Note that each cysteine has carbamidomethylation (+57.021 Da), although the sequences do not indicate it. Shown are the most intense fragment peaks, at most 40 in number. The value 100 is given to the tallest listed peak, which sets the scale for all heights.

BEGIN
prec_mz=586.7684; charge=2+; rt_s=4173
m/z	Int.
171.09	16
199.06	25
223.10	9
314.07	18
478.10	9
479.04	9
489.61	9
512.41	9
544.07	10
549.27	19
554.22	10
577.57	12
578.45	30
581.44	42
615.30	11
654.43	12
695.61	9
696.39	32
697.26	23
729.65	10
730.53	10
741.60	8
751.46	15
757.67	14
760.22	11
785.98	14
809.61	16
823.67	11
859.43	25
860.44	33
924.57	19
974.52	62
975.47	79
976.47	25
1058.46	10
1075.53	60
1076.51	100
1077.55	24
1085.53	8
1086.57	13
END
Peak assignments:
y5: 549.27
y6: 696.39
y7: 859.43
y8: 974.52
y9: 1075.53
b2: 199.06
b3: 314.07
y9-17: 1058.46
a2: 171.09
Top hit: PTDYFAEMAK (prob. 0.99)
PTMs: none; Molecular formula: C53H77N11O17S; Intensity explained: 30%; Bond coverage: 5 of 9; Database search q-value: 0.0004; Source protein: Probable rRNA-processing protein EBP2 (EBNA1BP2, Q99848); Location: 133-142; Measured neutral mass: 1171.522 Da

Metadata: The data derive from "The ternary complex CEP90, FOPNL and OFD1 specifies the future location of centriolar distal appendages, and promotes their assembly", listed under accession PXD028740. Organism(s): Homo sapiens. Protease used: trypsin. Fragment spectra were generated by CID and measured on Orbitrap Fusion. Fragment m/z values are accurate only to about 0.5.